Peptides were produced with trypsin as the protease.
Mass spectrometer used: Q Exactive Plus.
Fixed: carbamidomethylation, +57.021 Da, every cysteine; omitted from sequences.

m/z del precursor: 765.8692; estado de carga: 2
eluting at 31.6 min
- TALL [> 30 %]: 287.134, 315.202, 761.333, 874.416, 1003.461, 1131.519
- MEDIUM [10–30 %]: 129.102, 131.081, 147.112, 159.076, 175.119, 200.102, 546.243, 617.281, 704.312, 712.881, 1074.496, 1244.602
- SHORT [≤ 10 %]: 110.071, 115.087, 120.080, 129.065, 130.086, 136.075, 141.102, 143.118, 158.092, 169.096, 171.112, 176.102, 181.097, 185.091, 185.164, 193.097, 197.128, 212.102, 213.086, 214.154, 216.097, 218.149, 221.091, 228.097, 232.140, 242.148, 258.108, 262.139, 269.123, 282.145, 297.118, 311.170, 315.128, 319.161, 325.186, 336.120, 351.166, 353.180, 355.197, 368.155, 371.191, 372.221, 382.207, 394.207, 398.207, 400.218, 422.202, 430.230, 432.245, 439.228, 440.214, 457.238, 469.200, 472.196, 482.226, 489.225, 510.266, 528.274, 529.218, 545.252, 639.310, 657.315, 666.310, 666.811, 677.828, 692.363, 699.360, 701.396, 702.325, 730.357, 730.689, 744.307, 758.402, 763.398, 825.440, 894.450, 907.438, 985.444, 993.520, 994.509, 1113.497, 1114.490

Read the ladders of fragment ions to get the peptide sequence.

The precursor at m/z 765.8692, charge 2+, has a neutral mass of 1529.724 Da.

y series | from C-terminus | start H2O + H+ (19.018):
y1 175.119: +156.101 = R
y2 232.140: +57.021 = G
y4 489.225: +257.085 = maybe C(+57.02) + P, or E + Q; order not shown
y5 546.243: +57.018 = G
y6 617.281: +71.038 = A
y7 704.312: +87.031 = S
y8 761.333: +57.021 = G
y9 874.416: +113.083 = L/I
y10 1003.461: +129.045 = E
y11 1074.496: +71.035 = A
y12 1131.519: +57.023 = G
y13 1244.602: +113.083 = L/I
Step from the final y ion to the whole peptide (MH+): 286.13 = a gap (residues unknown)

From a start of one proton (1.007), the b ions read from the N-terminal end:
b2 159.076: +158.069 = maybe A + S, or G + T; order not shown
b3 287.134: +128.058 = Q
b4 400.218: +113.084 = L/I
b5 457.238: +57.020 = G
b6 528.274: +71.036 = A
b7 657.315: +129.041 = E

Combined: [158.069 Da]QLGAELGSAG[257.085 Da]GR. These steps give only the mass of each gap. Leu and Ile weigh the same, so both are written L.

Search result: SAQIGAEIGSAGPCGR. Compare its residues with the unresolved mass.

- SA: calculated 158.069, observed 158.069
- PC(+57.02): calculated 257.083, observed 257.085
Whole peptide: calculated 1529.726 Da, measured 1529.724.

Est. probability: 0.99
Assignments: internal GA at 129.065, a2 at 131.081, internal IG-CO at 143.118, y1-NH3 at 158.092, b2 at 159.076, internal IG at 171.112, y1 at 175.119, internal AQ at 200.102, internal QI-CO at 214.154, internal GSA at 216.097, y2 at 232.140, internal QI at 242.148, internal GAE at 258.108, b3-H2O at 269.123, b3 at 287.134, internal IGAE at 371.191, a4 at 372.221, b4-H2O at 382.207, b4 at 400.218, b5-H2O at 439.228, b5-NH3 at 440.214, b5 at 457.238, y4-NH3 at 472.196, y4 at 489.225, b6-H2O at 510.266, b6 at 528.274, y5-NH3 at 529.218, y5 at 546.243, y6 at 617.281, b7-H2O at 639.310, b7 at 657.315, y14-H2O^2 at 677.828, y7 at 704.312, y8-NH3 at 744.307, y8 at 761.333, y9 at 874.416, y10-H2O at 985.444, y10 at 1003.461, y11 at 1074.496, y12-NH3 at 1114.490, y12 at 1131.519, y13 at 1244.602